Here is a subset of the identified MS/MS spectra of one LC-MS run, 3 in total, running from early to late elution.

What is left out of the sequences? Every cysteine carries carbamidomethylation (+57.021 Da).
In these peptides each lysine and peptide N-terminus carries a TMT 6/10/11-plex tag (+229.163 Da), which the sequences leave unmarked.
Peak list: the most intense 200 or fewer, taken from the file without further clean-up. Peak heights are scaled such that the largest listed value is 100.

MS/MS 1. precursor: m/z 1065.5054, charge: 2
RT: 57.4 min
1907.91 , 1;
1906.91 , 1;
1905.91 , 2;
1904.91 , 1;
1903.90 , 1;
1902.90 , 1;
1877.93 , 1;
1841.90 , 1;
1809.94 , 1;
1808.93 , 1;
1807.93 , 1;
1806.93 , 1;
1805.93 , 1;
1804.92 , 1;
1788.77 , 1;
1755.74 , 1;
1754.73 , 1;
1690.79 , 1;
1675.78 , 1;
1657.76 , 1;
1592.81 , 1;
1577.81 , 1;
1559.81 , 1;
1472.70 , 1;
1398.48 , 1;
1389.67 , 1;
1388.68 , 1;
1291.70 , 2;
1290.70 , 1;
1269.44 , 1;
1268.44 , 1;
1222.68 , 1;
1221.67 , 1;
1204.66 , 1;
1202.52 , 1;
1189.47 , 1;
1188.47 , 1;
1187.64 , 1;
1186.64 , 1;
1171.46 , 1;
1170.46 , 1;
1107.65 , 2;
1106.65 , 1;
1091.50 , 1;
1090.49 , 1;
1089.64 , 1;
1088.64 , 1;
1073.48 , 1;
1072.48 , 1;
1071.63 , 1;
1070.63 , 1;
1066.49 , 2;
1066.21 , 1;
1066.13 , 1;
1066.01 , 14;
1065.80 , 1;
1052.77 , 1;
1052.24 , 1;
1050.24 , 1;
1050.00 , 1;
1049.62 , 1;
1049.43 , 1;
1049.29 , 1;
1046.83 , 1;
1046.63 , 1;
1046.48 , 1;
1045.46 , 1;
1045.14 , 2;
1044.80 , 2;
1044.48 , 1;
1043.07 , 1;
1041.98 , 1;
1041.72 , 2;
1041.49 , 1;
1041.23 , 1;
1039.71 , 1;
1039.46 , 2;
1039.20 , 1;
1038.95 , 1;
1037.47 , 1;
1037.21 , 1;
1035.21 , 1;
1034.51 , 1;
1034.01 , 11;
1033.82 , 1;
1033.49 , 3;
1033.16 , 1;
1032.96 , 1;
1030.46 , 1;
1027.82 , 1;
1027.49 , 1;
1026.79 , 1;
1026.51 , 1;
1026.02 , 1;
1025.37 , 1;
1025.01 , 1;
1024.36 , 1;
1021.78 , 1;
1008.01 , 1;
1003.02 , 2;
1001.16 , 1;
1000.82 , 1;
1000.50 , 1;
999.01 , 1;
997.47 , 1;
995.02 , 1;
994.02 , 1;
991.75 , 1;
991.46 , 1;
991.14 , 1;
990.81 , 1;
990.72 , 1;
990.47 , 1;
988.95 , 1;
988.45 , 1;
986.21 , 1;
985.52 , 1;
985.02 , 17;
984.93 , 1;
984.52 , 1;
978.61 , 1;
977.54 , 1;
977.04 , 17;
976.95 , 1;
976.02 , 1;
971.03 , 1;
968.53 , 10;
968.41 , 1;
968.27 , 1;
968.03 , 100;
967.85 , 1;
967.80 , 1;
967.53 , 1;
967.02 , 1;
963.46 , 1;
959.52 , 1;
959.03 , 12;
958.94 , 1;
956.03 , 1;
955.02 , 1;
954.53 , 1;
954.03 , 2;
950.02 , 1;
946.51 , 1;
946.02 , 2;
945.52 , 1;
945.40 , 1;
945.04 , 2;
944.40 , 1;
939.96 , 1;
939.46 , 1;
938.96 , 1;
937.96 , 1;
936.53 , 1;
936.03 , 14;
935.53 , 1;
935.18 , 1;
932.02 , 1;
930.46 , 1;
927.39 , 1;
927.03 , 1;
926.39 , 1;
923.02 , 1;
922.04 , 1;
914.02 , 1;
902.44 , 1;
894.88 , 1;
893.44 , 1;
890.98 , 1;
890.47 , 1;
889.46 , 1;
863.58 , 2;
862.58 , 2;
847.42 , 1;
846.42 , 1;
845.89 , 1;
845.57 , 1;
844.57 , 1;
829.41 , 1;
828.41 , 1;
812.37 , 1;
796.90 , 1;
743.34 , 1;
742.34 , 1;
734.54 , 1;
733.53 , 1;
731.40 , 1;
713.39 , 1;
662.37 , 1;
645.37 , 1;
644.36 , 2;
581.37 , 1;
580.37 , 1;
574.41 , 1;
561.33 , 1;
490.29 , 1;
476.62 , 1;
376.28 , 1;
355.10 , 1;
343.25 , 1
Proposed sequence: IM(ox)AT(ph)S(ph)DEDEKK (0.90)
Monoisotopic mass: 2128.9973 Da
Labelled peaks: 343.25 (b1) | 376.28 (y1) | 490.29 (b2) | 561.33 (b3) | 644.36 (b4-H3PO4) | 645.37 (b4-H3PO4 13C) | 733.53 (y2) | 734.54 (y2 13C) | 742.34 (b4) | 812.37 (y9-NH3++) | 844.57 (y3-H2O) | 845.57 (y3-H2O 13C) | 862.58 (y3) | 863.58 (y3 13C) | 926.39 (b6-H3PO4) | 927.39 (b6-H3PO4 13C) | 1024.36 (b6) | 1025.37 (b6 13C) | 1088.64 (y5-H2O) | 1089.64 (y5-NH3) | 1106.65 (y5) | 1170.46 (b8-H3PO4) | 1204.66 (y6-NH3) | 1221.67 (y6) | 1222.68 (y6 13C) | 1268.44 (b8) | 1269.44 (b8 13C) | 1290.70 (y7-H3PO4) | 1388.68 (y7) | 1389.67 (y7 13C) | 1754.73 (b10)

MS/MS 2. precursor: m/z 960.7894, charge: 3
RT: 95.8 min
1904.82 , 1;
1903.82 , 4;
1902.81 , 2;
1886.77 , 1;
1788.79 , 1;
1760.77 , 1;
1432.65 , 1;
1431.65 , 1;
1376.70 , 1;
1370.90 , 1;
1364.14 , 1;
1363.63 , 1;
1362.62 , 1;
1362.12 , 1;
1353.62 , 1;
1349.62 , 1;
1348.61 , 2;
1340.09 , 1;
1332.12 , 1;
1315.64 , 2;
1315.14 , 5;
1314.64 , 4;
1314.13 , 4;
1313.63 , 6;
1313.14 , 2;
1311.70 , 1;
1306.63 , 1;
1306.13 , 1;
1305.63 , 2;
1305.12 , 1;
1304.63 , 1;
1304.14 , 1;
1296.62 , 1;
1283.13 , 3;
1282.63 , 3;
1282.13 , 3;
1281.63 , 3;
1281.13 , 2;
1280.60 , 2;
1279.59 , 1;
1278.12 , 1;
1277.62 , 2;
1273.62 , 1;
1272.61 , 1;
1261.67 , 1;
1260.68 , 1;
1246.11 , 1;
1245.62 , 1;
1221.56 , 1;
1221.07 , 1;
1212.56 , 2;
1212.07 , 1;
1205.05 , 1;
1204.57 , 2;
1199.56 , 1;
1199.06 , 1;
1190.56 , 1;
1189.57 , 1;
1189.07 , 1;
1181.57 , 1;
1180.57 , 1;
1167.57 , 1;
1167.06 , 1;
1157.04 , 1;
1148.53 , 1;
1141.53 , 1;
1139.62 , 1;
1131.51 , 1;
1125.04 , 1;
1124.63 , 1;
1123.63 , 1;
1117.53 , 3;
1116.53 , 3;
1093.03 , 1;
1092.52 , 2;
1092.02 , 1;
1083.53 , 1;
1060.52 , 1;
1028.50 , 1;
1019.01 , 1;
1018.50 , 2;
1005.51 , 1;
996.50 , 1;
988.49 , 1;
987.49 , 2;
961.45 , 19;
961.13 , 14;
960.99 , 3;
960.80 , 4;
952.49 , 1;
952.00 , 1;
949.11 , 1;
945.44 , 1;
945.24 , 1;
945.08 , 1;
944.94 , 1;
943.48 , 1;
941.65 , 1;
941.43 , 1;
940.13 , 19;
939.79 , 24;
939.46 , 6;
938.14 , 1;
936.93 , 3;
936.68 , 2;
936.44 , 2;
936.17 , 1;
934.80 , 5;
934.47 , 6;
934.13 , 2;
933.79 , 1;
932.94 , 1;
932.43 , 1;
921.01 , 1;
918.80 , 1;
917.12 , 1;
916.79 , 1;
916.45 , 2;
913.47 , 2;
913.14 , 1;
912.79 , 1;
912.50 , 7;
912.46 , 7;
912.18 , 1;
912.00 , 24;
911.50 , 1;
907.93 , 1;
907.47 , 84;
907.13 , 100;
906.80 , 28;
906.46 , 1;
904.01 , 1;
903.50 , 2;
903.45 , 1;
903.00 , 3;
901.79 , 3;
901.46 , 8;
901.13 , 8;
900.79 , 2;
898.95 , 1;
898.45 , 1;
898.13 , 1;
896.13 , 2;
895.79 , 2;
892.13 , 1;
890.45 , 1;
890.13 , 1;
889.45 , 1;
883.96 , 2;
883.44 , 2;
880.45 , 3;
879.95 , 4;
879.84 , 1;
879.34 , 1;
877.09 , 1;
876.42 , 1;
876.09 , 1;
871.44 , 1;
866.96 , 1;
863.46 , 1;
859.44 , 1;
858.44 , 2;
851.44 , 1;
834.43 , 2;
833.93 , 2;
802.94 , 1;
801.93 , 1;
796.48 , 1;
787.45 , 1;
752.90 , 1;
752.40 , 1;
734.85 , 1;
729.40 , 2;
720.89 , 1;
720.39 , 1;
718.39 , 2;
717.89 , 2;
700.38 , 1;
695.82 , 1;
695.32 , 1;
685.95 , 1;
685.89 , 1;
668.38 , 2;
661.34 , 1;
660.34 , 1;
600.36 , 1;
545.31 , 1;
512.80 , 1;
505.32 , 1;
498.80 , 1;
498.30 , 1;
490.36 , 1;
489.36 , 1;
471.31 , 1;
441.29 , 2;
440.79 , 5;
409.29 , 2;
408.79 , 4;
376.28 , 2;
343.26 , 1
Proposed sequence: LQEEEEEYS(ph)FYEDM(ox)KK (0.90)
Monoisotopic mass: 2879.3433 Da
Labelled peaks: 343.26 (b1) | 376.28 (y1) | 408.79 (y3-CH4SO++) | 409.29 (y3-CH4SO++ 13C) | 440.79 (y3++) | 441.29 (y3++ 13C) | 471.31 (b2) | 498.30 (y4++) | 498.80 (y4++ 13C) | 600.36 (b3) | 685.89 (y7-CH4SO++) | 717.89 (y7++) | 718.39 (y7++ 13C) | 729.40 (b4) | 752.40 (y8-H3PO4++) | 752.90 (y8-H3PO4++ 13C) | 833.93 (y9-H3PO4++) | 834.43 (y9-H3PO4++ 13C) | 858.44 (b5) | 859.44 (b5 13C) | 898.45 (y10-H3PO4++) | 898.95 (y10-H3PO4++ 13C) | 939.46 (p-CH4SO+++) | 960.80 (p+++) | 987.49 (b6) | 988.49 (b6 13C) | 1092.02 (y13-H3PO4++) | 1092.52 (y13-H3PO4++ 13C) | 1093.03 (y13-H3PO4++ 13C2) | 1116.53 (b7) | 1117.53 (b7 13C) | 1279.59 (b8) | 1280.60 (b8 13C) | 1348.61 (b9-H3PO4) | 1349.62 (b9-H3PO4 13C) | 1902.81 (b13-H3PO4) | 1903.82 (b13-H3PO4 13C) | 1904.82 (b13-H3PO4 13C2)

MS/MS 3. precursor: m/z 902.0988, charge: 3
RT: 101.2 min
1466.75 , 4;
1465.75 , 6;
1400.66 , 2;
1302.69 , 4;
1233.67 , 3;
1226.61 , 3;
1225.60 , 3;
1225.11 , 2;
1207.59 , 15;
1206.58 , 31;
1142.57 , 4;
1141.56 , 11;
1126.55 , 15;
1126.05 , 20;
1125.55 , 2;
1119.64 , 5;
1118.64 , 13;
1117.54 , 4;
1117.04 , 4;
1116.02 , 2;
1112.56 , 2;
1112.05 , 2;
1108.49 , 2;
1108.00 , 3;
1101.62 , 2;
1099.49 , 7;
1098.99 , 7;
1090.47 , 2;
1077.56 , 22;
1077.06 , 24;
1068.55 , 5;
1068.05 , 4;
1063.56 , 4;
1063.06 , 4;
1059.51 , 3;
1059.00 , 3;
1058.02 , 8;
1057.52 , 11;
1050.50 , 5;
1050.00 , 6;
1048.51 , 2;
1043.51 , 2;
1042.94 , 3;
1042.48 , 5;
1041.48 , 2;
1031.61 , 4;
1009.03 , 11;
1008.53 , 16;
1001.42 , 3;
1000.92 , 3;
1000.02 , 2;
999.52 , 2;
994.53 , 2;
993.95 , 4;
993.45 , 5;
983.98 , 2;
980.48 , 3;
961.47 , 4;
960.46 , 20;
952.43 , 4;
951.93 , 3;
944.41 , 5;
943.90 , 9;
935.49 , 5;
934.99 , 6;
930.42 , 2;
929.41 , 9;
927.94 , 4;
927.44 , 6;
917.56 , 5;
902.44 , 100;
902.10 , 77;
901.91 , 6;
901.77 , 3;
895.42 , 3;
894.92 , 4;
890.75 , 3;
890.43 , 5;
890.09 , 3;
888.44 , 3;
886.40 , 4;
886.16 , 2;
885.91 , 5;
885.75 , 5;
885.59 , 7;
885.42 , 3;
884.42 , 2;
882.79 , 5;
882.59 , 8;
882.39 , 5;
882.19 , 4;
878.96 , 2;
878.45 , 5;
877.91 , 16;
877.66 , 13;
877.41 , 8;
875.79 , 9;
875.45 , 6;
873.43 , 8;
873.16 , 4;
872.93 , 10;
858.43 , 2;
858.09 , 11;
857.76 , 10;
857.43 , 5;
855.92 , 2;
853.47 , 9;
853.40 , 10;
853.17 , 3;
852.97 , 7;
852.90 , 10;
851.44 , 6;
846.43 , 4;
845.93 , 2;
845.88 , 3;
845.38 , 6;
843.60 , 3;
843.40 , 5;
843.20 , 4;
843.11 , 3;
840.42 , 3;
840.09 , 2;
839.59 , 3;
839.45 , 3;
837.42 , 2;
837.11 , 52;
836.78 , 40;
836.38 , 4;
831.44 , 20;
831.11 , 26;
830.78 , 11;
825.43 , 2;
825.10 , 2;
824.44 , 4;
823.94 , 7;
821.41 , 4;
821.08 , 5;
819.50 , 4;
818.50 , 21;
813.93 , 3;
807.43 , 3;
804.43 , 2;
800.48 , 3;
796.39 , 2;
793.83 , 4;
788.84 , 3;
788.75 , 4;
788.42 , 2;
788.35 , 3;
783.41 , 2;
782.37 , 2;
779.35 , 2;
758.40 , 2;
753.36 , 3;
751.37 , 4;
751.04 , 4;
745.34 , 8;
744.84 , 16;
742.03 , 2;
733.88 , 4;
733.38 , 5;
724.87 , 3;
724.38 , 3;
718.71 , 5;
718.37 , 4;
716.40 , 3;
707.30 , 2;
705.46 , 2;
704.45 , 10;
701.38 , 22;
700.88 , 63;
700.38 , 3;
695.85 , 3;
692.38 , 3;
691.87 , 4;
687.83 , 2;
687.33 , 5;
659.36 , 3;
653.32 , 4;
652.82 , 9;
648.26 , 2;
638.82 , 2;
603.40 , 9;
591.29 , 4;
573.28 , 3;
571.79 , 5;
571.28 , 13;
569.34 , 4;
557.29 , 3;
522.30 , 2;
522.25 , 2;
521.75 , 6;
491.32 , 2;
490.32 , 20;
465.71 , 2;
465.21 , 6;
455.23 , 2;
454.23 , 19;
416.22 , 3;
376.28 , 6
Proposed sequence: RNS(ph)FDLVYS(ph)DSNVNTINK (0.99)
Monoisotopic mass: 2703.2712 Da
Labelled peaks: 376.28 (y1) | 416.22 (b5-H3PO4++) | 465.21 (b5++) | 465.71 (b5++ 13C) | 490.32 (y2) | 491.32 (y2 13C) | 521.75 (b6++) | 522.25 (b6++ 13C) | 522.30 (b7-H3PO4++) | 569.34 (b3-H3PO4) | 571.28 (b7++) | 571.79 (b7++ 13C) | 603.40 (y3) | 652.82 (b8++) | 653.32 (b8++ 13C) | 687.33 (b9-H3PO4++) | 687.83 (b9-H3PO4++ 13C) | 704.45 (y4) | 705.46 (y4 13C) | 716.40 (b4-H3PO4) | 733.38 (y11-H3PO4++) | 733.88 (y11-H3PO4++ 13C) | 744.84 (b10-H3PO4++) | 745.34 (b10-H3PO4++ 13C) | 782.37 (y11++) | 793.83 (b10++) | 800.48 (y5-H2O) | 818.50 (y5) | 819.50 (y5 13C) | 839.45 (y13-H3PO4++) | 845.38 (b12-H3PO4++) | 845.88 (b12-H3PO4++ 13C) | 888.44 (y13++) | 894.92 (b13-H3PO4++) | 895.42 (b13-H3PO4++ 13C) | 902.10 (p+++) | 902.44 (p+++ 13C) | 917.56 (y6) | 929.41 (b5) | 930.42 (b5 13C) | 943.90 (b13++) | 944.41 (b13++ 13C) | 951.93 (b14-H3PO4++) | 952.43 (b14-H3PO4++ 13C) | 1000.92 (b14++) | 1001.42 (b14++ 13C) | 1031.61 (y7) | 1042.48 (b6) | 1042.94 (b15-NH3++) | 1059.00 (b16-H3PO4++) | 1059.51 (b16-H3PO4++ 13C) | 1098.99 (b16-H2O++) | 1099.49 (b16-H2O++ 13C) | 1101.62 (y8-NH3) | 1108.00 (b16++) | 1108.49 (b16++ 13C) | 1116.02 (b17-H3PO4++) | 1118.64 (y8) | 1119.64 (y8 13C) | 1141.56 (b7) | 1142.57 (b7 13C) | 1233.67 (y9) | 1302.69 (y10-H3PO4) | 1400.66 (y10) | 1465.75 (y11-H3PO4) | 1466.75 (y11-H3PO4 13C)

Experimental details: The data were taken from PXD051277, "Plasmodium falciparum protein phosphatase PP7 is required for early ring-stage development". This sample is of Plasmodium falciparum 3D7 origin. The study examines the role of the calcium-dependent phosphatase PP7 in asexual blood-stage Plasmodium falciparum using a rapamycin-inducible DiCre gene disruption line. Schizonts from vehicle (DMSO) and rapamycin-treated PP7-HA:loxP parasites (five replicates each) were pooled into one TMT10plex set for phosphoproteomics, so each run mixes both conditions. Saponin-lysed schizont pellets, urea lysis, LysC/trypsin digestion, TMT10plex labelling and pooling, SMOAC (TiO2 then Fe-NTA) phosphopeptide enrichment, basic reversed-phase fractionation; Orbitrap Eclipse with HCD MS2 or SPS-MS3 acquisition. The sample: strain: 3D7 DiCre PP7-HA:loxP; material: schizonts (saponin-lysed parasite pellet); medium: RPMI 1640 with Albumax II in human erythrocytes; extract: SMOAC phosphopeptide enrichment, basic reversed-phase fractionation; tmt channels: vehicle (DMSO) vs rapamycin-induced PP7 disruption, 5 each; fraction: fraction 4. Digestion of the proteins employed trypsin. Measured on Orbitrap Eclipse (CID).